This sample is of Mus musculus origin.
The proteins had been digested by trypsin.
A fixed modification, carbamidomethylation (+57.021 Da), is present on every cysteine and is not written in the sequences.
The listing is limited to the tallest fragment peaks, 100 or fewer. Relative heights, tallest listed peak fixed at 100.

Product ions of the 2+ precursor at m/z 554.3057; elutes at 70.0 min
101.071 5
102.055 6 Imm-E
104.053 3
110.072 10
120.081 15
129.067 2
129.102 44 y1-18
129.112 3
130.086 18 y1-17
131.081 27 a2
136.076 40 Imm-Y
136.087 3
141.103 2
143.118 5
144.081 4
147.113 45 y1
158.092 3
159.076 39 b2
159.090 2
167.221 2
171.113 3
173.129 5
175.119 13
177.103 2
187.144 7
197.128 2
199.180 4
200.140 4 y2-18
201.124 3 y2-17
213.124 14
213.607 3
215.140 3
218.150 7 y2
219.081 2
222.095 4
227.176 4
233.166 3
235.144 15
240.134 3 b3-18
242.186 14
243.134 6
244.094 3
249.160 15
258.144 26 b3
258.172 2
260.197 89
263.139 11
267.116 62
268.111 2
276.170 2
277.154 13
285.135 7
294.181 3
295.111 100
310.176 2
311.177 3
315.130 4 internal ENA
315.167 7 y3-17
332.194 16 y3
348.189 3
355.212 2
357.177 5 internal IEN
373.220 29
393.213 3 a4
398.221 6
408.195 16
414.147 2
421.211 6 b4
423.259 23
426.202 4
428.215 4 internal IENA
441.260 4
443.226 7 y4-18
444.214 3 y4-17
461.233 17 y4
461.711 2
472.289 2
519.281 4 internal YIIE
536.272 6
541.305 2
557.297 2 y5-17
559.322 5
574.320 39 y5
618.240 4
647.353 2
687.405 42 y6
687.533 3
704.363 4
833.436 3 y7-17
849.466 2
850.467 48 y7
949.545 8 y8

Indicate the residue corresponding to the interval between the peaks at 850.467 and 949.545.
The peaks are 99.078 apart, matching valine (V) with residue mass 99.068.

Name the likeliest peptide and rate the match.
{"SAVYIIENAK": "99%"}

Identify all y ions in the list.
y1, y2, y3, y4, y5, y6, y7 and y8.

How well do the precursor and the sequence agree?
Calculation gives m/z 554.3059, hence an error of -0.3 ppm.